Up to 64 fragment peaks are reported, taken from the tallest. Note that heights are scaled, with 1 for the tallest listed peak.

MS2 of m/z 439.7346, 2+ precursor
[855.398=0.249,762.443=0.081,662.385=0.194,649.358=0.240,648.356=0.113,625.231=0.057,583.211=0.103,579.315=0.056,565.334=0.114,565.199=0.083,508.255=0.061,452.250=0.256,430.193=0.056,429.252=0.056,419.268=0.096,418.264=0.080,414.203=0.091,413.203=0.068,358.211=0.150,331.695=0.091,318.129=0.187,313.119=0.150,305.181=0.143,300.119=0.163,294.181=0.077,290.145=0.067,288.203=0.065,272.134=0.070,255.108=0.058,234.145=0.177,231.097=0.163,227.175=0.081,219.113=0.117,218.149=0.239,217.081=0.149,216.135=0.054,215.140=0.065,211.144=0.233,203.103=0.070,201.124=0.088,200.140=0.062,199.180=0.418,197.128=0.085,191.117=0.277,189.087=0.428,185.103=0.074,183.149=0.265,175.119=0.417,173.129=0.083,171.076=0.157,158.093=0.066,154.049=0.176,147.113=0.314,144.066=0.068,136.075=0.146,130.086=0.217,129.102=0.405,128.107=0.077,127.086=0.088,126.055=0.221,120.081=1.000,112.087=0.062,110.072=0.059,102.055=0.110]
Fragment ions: 120.081: imm F, 189.087: a2, 129.102: y1-H2O, 147.113: y1, 452.250: y4, 130.086: y1-NH3, 662.385: y6, 234.145: y2, 358.211: internal PLF, 217.081: b2, 305.181: y3, 565.334: y5, 102.055: imm E, 331.695: y6^2, 429.252: internal PLFA, 216.135: y2-H2O
Best candidate: SEPLFASK
Certainty: secure
Other contenders: none
Modifications: none
Elemental formula: C40H63N9O13
Monoisotopic mass: 877.4545 Da
Error: +0.1 ppm
From protein: Uncharacterized protein (PTTT1_LOCUS37739, A0A8J9T1S9)
Protein positions: 118-125
Precursor neutral mass: 877.455 Da
Residues the ladder does not order: S1-E2

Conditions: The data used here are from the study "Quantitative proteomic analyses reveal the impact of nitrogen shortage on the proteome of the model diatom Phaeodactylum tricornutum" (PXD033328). Species: Phaeodactylum tricornutum. Conditions of this sample: strain: Pt1 CCMP2561; material: cells; time: 7 days. Cleavage enzyme: trypsin. Mass spectrometer: Q Exactive HF. Fragmentation method: HCD.